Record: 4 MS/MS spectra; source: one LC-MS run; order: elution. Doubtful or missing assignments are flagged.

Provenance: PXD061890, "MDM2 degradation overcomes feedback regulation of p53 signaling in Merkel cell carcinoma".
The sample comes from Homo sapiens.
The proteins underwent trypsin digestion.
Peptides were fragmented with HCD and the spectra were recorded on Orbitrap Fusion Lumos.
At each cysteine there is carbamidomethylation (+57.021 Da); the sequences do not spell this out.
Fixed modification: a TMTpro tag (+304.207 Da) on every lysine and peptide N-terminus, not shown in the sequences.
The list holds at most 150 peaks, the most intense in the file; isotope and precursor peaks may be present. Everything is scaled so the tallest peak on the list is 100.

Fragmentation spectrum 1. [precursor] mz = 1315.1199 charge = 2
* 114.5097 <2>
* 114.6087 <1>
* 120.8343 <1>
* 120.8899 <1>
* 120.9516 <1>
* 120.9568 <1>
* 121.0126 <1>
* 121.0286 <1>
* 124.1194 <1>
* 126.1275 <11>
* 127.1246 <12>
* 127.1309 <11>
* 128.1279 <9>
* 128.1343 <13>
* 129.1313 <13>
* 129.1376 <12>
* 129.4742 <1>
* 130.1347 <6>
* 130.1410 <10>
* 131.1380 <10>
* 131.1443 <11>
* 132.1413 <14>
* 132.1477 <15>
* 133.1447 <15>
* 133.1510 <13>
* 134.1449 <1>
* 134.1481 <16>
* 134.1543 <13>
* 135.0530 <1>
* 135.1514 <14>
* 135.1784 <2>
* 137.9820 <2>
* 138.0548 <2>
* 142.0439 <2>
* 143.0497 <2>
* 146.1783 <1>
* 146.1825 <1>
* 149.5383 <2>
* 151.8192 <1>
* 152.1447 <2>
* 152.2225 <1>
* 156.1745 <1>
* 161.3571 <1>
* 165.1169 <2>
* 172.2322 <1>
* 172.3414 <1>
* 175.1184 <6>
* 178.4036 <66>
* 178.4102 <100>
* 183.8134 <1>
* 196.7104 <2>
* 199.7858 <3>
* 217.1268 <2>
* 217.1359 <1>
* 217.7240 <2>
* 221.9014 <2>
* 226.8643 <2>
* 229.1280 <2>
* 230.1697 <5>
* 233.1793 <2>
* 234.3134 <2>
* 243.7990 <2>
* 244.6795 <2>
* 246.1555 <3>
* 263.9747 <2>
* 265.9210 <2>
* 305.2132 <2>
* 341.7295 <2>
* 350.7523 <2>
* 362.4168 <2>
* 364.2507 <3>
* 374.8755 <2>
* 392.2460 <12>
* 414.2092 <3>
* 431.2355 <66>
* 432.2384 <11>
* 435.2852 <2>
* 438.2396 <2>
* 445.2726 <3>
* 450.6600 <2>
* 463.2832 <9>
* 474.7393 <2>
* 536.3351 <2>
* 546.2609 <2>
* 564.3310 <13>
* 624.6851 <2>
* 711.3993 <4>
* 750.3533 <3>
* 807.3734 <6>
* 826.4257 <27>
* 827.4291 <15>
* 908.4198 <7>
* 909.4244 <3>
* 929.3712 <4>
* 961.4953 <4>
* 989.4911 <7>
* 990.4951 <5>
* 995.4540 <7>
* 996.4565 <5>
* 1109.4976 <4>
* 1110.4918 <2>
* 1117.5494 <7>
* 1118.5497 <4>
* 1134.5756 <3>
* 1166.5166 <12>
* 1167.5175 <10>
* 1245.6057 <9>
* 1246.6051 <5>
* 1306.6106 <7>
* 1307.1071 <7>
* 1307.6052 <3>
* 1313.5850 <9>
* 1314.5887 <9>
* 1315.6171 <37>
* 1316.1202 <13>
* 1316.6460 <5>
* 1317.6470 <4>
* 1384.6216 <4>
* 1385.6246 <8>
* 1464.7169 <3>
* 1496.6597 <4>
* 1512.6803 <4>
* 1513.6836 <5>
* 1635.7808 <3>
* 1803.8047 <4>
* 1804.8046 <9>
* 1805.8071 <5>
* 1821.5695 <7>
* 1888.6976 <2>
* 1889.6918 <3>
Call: SATFDYQQAFGNSTGGFDGQAR (firm)
Peaks accounted for:
y1 175.1184
y2 246.1555
y4 431.2355
y5 546.2609
y7 750.3533
y8 807.3734
y9 908.4198
y10 995.4540
y11 1109.4976
y12 1166.5166
y14 1384.6216
y15 1512.6803
y17 1803.8047
b1 392.2460
b2 463.2832
b3 564.3310
b4 711.3993
b5 826.4257
b6 989.4911
b7 1117.5494
b8 1245.6057
y2-NH3 229.1280
y4-NH3 414.2092
b2-H2O 445.2726
a1 364.2507
a2 435.2852
a3 536.3351
a6 961.4953
parent-NH3 2+ 1306.6106
tag ion 305.2132
reporter 126.1275
reporter 127.1246
reporter 127.1309
reporter 128.1279
reporter 128.1343
reporter 129.1313
reporter 129.1376
reporter 130.1347
reporter 130.1410
reporter 131.1380
reporter 131.1443
reporter 132.1413
reporter 132.1477
reporter 133.1447
reporter 133.1510
reporter 134.1449
reporter 134.1481
reporter 134.1543
reporter 135.1514
y4 isotope 432.2384
b5 isotope 827.4291
y9 isotope 909.4244
b6 isotope 990.4951
y10 isotope 996.4565
y11 isotope 1110.4918
b7 isotope 1118.5497
y12 isotope 1167.5175
b8 isotope 1246.6051
parent-NH3 2+ isotope 1307.1071
parent-NH3 2+ 2nd isotope 1307.6052
y15 isotope 1513.6836

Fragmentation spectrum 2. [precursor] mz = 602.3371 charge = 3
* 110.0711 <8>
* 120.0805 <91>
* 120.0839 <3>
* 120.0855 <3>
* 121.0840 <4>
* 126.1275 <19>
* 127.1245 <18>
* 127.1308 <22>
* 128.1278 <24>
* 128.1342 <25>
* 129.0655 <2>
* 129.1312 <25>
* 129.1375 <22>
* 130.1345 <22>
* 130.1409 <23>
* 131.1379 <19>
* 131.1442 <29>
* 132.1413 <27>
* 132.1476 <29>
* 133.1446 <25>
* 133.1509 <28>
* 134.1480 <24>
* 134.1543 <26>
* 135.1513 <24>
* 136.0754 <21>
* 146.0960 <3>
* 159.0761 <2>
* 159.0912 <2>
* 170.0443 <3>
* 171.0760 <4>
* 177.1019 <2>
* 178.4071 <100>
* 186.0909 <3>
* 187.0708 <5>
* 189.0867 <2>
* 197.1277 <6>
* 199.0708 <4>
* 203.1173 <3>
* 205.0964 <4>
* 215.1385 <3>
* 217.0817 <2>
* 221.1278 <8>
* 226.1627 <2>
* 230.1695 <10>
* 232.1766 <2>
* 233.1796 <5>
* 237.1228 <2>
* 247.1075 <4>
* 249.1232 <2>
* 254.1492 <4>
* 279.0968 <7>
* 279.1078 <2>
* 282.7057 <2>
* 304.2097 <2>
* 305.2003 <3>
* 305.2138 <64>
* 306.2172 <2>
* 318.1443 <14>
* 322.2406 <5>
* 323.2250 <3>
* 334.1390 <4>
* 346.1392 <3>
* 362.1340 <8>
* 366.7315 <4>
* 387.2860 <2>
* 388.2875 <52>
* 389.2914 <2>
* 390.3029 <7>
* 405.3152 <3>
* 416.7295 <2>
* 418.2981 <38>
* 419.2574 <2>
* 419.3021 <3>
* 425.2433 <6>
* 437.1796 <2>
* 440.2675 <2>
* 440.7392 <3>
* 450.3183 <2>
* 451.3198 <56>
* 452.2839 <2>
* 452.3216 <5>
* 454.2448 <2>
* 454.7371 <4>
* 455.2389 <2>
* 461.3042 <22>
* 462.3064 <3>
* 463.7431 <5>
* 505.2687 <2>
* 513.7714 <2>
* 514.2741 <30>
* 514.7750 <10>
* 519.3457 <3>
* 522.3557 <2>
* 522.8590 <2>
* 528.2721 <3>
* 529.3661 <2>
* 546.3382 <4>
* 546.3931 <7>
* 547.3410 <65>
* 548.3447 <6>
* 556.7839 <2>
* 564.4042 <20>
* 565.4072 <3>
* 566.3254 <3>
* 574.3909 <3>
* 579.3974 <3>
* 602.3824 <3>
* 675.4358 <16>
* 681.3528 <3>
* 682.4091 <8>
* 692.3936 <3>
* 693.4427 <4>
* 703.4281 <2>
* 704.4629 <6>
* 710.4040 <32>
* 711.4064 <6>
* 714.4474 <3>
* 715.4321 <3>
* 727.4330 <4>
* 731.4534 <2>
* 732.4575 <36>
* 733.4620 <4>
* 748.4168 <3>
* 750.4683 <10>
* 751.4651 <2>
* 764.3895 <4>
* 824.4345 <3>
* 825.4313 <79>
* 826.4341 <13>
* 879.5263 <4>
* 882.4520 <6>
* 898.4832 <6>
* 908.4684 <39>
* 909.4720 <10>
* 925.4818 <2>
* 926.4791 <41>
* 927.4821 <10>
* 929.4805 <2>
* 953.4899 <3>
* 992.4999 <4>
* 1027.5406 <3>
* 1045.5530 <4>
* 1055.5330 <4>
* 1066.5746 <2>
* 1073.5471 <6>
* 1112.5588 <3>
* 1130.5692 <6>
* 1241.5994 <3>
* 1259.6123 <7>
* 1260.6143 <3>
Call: IEYDTFGE[Dehydrated]LK (fair)
Peaks accounted for:
y1 451.3198
y1 2+ 226.1627
y2 564.4042
y2 2+ 282.7057
y3 675.4358
y4 732.4575
y4 2+ 366.7315
y5 879.5263
y5 2+ 440.2675
b1 418.2981
b2 547.3410
b3 710.4040
b4 825.4313
b5 926.4791
b6 1073.5471
b7 1130.5692
b8 1241.5994
y2-H2O 546.3931
y4-H2O 714.4474
y4-NH3 715.4321
b3-H2O 692.3936
b5-H2O 908.4684
b6-H2O 1055.5330
b7-H2O 1112.5588
a1 390.3029
a2 519.3457
a3 682.4091
a5 898.4832
a6 1045.5530
int(FG-CO) 177.1019
int(DT-CO) 189.0867
int(DT-H2O) 199.0708
int(FG) 205.0964
int(DT) 217.0817
int(TF-CO) 221.1278
int(TF) 249.1232
int(YD) 279.0968
F immonium 120.0805
Y immonium 136.0754
tag ion 305.2138
reporter 126.1275
reporter 127.1245
reporter 127.1308
reporter 128.1278
reporter 128.1342
reporter 129.1312
reporter 129.1375
reporter 130.1345
reporter 130.1409
reporter 131.1379
reporter 131.1442
reporter 132.1413
reporter 132.1476
reporter 133.1446
reporter 133.1509
reporter 134.1480
reporter 134.1543
reporter 135.1513
F immonium isotope 121.0840
tag ion isotope 306.2172
b1 isotope 419.3021
y1 isotope 452.3216
b2 isotope 548.3447
y2 isotope 565.4072
b3 isotope 711.4064
y4 isotope 733.4620
b4 isotope 826.4341
b5-H2O isotope 909.4720
b5 isotope 927.4821

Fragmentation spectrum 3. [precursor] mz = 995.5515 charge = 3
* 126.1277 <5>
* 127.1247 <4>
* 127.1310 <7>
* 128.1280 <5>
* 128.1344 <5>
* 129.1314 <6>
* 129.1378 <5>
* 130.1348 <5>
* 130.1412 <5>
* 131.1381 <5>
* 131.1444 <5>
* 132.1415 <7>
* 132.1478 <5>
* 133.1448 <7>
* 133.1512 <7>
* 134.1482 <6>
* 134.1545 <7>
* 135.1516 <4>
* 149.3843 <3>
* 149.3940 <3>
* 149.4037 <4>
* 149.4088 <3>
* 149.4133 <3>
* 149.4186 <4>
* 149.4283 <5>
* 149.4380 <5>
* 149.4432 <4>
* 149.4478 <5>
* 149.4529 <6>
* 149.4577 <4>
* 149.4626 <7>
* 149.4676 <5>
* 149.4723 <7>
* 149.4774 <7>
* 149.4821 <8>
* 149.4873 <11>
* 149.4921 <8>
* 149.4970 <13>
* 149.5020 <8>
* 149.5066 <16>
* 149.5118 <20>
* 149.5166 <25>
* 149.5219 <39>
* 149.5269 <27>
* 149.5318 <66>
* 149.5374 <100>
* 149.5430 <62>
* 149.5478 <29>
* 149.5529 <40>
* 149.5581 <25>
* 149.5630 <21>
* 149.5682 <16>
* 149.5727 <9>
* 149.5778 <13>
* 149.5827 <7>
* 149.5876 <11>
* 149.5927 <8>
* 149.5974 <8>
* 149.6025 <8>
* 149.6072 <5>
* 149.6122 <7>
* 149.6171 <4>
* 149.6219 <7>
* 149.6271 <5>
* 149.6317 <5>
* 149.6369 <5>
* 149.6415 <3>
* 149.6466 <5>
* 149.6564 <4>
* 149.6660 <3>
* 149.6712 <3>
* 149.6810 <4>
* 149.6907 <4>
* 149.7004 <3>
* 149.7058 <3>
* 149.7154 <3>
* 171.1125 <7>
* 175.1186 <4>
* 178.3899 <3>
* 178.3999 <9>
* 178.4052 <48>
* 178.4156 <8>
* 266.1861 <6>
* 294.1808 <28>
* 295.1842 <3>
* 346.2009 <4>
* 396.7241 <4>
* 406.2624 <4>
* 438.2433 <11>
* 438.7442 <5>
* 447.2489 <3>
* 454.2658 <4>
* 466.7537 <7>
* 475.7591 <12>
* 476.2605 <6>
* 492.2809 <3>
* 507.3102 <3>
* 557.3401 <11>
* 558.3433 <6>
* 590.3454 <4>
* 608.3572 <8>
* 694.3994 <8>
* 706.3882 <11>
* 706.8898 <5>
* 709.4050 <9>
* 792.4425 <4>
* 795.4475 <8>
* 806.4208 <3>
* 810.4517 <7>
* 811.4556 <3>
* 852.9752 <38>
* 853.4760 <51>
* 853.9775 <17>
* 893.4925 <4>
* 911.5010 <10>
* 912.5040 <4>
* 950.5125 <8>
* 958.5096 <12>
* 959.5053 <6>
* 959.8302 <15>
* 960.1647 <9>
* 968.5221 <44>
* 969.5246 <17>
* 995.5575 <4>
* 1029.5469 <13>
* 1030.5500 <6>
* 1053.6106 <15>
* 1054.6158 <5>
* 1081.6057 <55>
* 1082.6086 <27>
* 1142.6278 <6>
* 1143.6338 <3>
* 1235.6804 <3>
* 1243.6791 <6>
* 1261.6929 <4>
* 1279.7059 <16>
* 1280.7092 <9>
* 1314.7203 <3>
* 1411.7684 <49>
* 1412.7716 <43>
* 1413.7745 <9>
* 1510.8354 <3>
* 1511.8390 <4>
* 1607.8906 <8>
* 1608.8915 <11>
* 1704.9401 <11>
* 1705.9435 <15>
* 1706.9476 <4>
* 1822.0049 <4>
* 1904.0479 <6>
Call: TTTTTTGLPTPPVPATLAYTHPALTR at M+1 (firm)
Peaks accounted for:
y1 175.1186
y5 557.3401
y6 694.3994
y7 795.4475
y8 958.5096
y9 1029.5469
y10 1142.6278
y11 1243.6791
y12 1314.7203
y13 1411.7684
y13 2+ 706.3882
y14 1510.8354
y15 1607.8906
y16 1704.9401
y16 2+ 852.9752
b1 406.2624
b2 507.3102
b3 608.3572
b4 709.4050
b5 810.4517
b6 911.5010
b7 968.5221
b8 1081.6057
b10 1279.7059
b3-H2O 590.3454
b5-H2O 792.4425
b6-H2O 893.4925
b7-H2O 950.5125
b10-H2O 1261.6929
a8 1053.6106
int(PPV) 294.1808
int(PATLA) 454.2658
int(PTPPV) 492.2809
reporter 126.1277
reporter 127.1247
reporter 127.1310
reporter 128.1280
reporter 128.1344
reporter 129.1314
reporter 129.1378
reporter 130.1348
reporter 130.1412
reporter 131.1381
reporter 131.1444
reporter 132.1415
reporter 132.1478
reporter 133.1448
reporter 133.1512
reporter 134.1482
reporter 134.1545
reporter 135.1516
int(PPV) isotope 295.1842
y5 isotope 558.3433
y13 2+ isotope 706.8898
b5 isotope 811.4556
y16 2+ isotope 853.4760
y16 2+ 2nd isotope 853.9775
b6 isotope 912.5040
y8 isotope 959.5053
b7 isotope 969.5246
y9 isotope 1030.5500
a8 isotope 1054.6158
b8 isotope 1082.6086
y10 isotope 1143.6338
b10 isotope 1280.7092
y13 isotope 1412.7716
y13 2nd isotope 1413.7745
y14 isotope 1511.8390
y15 isotope 1608.8915
y16 isotope 1705.9435
y16 2nd isotope 1706.9476

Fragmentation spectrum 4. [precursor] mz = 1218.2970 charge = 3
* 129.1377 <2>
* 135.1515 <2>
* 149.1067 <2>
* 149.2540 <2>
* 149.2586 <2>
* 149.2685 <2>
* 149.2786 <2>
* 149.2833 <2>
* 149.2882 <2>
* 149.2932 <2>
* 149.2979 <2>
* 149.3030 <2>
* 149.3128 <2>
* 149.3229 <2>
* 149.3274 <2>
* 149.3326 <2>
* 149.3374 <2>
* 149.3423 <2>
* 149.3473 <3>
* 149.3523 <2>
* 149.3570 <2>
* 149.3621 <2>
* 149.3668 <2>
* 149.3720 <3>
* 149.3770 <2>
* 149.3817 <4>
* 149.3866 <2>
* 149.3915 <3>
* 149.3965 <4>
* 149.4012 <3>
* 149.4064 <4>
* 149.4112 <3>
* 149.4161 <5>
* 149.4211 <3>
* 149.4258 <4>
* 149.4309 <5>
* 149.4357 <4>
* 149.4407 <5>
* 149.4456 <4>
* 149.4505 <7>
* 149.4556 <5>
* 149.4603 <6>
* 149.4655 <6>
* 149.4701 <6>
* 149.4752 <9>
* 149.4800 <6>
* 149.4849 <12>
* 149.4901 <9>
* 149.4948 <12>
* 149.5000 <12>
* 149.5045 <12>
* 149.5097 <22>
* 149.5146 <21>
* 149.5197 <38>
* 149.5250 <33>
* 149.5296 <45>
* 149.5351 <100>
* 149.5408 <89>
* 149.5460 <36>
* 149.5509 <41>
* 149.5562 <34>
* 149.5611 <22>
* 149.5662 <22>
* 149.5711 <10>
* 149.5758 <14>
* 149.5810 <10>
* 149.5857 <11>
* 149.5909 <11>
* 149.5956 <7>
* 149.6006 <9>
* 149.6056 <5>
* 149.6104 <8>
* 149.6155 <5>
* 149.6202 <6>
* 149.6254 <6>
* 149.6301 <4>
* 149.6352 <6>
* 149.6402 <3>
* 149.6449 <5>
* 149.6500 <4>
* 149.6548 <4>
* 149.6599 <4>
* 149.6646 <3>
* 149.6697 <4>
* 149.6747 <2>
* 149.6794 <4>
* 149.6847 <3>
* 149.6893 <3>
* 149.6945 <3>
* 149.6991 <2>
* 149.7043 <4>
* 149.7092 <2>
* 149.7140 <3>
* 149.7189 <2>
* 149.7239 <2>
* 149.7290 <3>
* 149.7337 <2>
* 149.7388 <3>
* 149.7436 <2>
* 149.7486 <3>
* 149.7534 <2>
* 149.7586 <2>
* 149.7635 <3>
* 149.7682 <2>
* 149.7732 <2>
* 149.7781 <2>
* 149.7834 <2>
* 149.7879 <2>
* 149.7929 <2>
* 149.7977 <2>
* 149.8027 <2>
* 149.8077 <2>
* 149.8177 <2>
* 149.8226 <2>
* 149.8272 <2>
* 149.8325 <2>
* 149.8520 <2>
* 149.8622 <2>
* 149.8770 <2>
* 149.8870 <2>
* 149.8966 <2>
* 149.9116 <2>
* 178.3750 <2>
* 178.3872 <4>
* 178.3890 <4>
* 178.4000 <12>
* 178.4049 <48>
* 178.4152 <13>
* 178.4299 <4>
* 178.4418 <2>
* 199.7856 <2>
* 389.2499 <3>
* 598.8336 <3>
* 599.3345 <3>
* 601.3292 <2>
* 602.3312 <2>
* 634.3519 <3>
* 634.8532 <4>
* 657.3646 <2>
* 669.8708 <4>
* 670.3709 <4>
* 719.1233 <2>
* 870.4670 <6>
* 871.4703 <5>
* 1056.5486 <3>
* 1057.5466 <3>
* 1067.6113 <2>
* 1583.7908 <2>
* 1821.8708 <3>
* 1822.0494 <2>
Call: HNTPSLLEAALTQEASTPDSQVWPTAPDITR at M+2 (tentative)
Peaks accounted for:
y3 389.2499
y5 601.3292
y8 870.4670
y9 1056.5486
b3 657.3646
b7 1067.6113
b8 2+ 598.8336
b9 2+ 634.3519
b10 2+ 669.8708
reporter 129.1377
reporter 135.1515
b8 2+ isotope 599.3345
y5 isotope 602.3312
b9 2+ isotope 634.8532
b10 2+ isotope 670.3709
y8 isotope 871.4703
y9 isotope 1057.5466